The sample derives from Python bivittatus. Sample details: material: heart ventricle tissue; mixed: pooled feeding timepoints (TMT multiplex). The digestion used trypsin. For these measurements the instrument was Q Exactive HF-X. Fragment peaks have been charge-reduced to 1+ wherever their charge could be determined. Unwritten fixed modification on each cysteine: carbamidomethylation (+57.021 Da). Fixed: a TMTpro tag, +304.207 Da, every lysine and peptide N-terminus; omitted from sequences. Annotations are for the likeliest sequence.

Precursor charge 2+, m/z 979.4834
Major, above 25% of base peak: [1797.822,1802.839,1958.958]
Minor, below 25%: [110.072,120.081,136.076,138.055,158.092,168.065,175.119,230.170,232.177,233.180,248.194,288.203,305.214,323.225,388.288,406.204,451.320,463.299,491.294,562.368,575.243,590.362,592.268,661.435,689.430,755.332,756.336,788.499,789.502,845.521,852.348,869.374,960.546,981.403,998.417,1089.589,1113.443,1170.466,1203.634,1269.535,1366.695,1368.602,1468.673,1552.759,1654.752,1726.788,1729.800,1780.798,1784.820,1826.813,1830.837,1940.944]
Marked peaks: imm(Y) = 136.08, y1-NH3 = 158.09, y1 = 175.12, cleaved tag = 305.21, y4 = 406.20, a1 = 463.30, b1 = 491.29, a2 = 562.37, y6-NH3 = 575.24, b2 = 590.36, y6 = 592.27, a3 = 661.44, b3 = 689.43, y7 = 755.33, b4 = 788.50, b5 = 845.52, y8-NH3 = 852.35, y8 = 869.37, b6 = 960.55, y9 = 998.42, b7 = 1089.59, y10 = 1113.44, y11 = 1170.47, b8 = 1203.63, y12 = 1269.54, b9 = 1366.70, y13 = 1368.60, b11 = 1552.76
Top candidate: WVVVGDENYGEGSSR
Certainty: secure
Could also be: none
Formula: C79[13C]7H129N21[15N]2O29; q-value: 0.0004